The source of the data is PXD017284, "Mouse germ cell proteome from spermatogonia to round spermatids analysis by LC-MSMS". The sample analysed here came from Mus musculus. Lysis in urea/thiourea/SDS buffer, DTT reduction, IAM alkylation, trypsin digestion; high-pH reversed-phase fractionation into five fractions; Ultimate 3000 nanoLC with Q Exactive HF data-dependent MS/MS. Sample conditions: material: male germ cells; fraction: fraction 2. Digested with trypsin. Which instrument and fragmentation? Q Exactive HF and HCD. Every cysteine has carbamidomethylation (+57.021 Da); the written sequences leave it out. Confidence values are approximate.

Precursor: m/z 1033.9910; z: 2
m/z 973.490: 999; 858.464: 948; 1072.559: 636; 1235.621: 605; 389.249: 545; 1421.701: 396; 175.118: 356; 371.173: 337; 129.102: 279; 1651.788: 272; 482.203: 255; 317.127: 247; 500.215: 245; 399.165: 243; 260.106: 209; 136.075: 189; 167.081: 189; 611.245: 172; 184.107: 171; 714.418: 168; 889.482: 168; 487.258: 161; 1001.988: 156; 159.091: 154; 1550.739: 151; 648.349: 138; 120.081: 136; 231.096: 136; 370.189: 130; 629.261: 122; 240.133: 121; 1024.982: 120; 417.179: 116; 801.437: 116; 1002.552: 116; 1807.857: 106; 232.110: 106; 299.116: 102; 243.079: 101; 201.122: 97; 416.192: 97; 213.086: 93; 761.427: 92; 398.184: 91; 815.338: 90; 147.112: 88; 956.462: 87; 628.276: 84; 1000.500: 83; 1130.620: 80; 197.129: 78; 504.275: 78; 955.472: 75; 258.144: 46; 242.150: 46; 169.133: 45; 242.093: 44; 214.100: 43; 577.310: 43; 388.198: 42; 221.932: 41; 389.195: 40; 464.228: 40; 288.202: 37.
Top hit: QMGVTEWYVN[+0.9840]GSPIDTLR, near certain, 99%
Modified residues: deamidation on N10; Chemical formula: C91H139N23O30S; Calculated monoisotopic mass: 2065.9779 Da; Bond coverage: 15 of 17; Taxon: Mus musculus
Explained peaks:
y9	973.49
y8	858.46
y10	1072.56
y11	1235.62
y3	389.25
y12	1421.70
y1	175.12
y14	1651.79
b3	317.13
b5-NH3	500.22
b4-NH3	399.17
b2	260.11
imm(Y)	136.08
y6	714.42
imm(W)	159.09
y13	1550.74
int. TE	231.10
b6-NH3	629.26
int. GVT-H2O	240.13
precursor-H2O++	1024.98
y7	801.44
a2	232.11
b3-H2O	299.12
b2-NH3	243.08
int. VT	201.12
b4	416.19
int. TE-H2O	213.09
b4-H2O	398.18
b7-NH3	815.34
y9-NH3	956.46
b6-H2O	628.28
y4	504.28
y9-H2O	955.47
int. GVT	258.14
b2-H2O	242.09
a4	388.20
y2	288.20